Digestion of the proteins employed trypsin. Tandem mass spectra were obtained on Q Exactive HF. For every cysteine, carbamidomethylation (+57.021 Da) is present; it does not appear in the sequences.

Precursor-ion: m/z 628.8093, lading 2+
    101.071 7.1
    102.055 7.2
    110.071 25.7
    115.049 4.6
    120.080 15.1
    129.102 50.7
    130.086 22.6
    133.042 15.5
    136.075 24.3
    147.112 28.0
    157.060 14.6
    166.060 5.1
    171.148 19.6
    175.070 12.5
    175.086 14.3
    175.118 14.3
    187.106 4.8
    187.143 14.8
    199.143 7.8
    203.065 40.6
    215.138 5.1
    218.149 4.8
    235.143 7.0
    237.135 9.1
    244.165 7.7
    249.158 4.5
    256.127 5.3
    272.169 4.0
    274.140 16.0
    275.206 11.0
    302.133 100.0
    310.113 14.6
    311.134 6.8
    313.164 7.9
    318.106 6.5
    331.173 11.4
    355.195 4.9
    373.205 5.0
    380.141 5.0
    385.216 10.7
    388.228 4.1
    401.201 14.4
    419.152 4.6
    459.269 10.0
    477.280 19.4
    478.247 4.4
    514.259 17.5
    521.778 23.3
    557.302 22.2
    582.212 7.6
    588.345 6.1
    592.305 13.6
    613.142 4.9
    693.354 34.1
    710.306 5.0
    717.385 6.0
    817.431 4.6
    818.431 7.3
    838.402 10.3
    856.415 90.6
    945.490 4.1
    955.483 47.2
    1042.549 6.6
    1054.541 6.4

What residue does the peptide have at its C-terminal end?
That is lysine (K).

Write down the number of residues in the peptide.
10 residues.

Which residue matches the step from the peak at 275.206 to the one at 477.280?
Gap: 202.074 | Match: tryptophan (W) with oxidation | Residue mass: 202.074

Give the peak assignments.
| m/z | ion |
|---|---|
| 129.102 | y1-H2O |
| 130.086 | y1-NH3 |
| 136.075 | Imm-Y |
| 147.112 | y1 |
| 171.148 | int VV-CO |
| 175.070 | a2 |
| 199.143 | int VV |
| 203.065 | b2 |
| 274.140 | a3 |
| 275.206 | y2 |
| 302.133 | b3 |
| 318.106 | int DW[Oxidation] |
| 331.173 | int W[Oxidation]K |
| 373.205 | a4 |
| 380.141 | int YTD |
| 401.201 | b4 |
| 419.152 | int TDW[Oxidation] |
| 459.269 | y3-H2O |
| 477.280 | y3 |
| 478.247 | y7(2+) |
| 582.212 | int YTDW[Oxidation] |
| 592.305 | y4 |
| 693.354 | y5 |
| 838.402 | y6-H2O |
| 856.415 | y6 |
| 955.483 | y7 |

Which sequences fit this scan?
* SDVVYTDW[Oxidation]KK, probability 90%

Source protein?
Alpha-1-acid glycoprotein 1 (ORM1, P02763), residues 171 to 180.

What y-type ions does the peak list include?
y1, y2, y3, y4, y5, y6 and y7.